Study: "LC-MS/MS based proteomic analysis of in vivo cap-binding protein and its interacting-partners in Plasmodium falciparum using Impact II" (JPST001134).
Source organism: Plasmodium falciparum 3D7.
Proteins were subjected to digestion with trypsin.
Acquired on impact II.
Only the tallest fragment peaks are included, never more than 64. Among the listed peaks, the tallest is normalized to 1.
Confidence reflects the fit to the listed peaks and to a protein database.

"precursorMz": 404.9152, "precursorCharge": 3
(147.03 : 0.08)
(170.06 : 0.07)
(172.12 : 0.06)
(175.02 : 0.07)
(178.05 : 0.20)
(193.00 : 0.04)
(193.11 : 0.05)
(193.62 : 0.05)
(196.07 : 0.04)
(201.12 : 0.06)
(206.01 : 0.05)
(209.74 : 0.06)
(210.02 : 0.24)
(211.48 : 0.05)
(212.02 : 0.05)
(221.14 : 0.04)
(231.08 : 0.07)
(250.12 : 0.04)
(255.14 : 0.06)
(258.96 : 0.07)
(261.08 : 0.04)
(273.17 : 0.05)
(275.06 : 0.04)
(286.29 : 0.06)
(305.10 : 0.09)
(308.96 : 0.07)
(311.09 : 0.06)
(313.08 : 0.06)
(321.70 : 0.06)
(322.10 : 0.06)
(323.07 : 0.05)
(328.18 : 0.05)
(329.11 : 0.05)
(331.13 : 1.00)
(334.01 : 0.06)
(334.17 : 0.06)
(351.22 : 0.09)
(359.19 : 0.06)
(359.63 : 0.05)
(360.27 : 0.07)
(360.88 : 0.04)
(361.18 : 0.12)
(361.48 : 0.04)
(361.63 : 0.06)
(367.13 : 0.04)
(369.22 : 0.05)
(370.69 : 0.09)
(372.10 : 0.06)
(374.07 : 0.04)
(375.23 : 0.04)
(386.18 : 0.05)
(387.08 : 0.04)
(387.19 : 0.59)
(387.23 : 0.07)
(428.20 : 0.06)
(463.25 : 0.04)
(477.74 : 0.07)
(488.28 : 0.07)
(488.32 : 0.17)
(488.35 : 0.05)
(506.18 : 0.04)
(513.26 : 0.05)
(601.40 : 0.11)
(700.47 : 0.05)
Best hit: VDIGQVLLSIR, 0.90
Elemental formula: C54H97N15O16
Intensity explained: 8%
Bonds covered: 5 of 10
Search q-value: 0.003
Precursor neutral mass: 1211.724 Da
Explained peaks: 488.32 (y4), 601.40 (y5), 328.18 (b3), 513.26 (b5), 700.47 (y6), 375.23 (y3)